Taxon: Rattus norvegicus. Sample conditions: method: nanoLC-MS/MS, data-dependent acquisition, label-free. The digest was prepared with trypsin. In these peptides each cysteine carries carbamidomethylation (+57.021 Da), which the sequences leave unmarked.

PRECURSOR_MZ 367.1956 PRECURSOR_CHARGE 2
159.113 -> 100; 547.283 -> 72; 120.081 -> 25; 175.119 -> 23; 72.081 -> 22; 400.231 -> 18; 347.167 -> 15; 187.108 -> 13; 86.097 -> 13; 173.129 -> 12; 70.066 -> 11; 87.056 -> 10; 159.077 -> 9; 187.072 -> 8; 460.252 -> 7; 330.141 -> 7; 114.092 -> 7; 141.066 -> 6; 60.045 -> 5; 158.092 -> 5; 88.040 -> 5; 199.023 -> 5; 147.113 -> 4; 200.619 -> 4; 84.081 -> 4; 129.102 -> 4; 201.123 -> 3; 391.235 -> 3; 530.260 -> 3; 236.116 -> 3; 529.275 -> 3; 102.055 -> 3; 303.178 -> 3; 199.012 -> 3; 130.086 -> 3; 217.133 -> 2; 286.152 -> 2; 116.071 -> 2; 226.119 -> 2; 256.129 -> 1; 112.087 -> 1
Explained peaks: 159.11 -> a(2)+; 547.28 -> y(5)+; 175.12 -> y(1)+; 72.08 -> immonium V; 347.17 -> y(3)+; 187.11 -> b(2)+; 86.10 -> immonium L/I; 173.13 -> internal SL-CO; 460.25 -> y(4)+; 330.14 -> y(3)-NH3+; 60.05 -> a(1)+; 158.09 -> y(1)-NH3+; 88.04 -> immonium D; 201.12 -> internal SL; 530.26 -> y(5)-NH3+; 529.28 -> y(5)-H2O+; 256.13 -> b(3)-H2O+; 112.09 -> immonium R-NH3
Putative peptide: SVSLGDR
Estimated probability: 95%
Mods: none | Molecular formula: C29H52N10O12 | Share of listed intensity explained: 69% | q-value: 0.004 | Neutral mass: 732.377 Da | Termini: one end was not made by the enzyme | Residues whose order the peaks leave open: S1-V2, G5-D6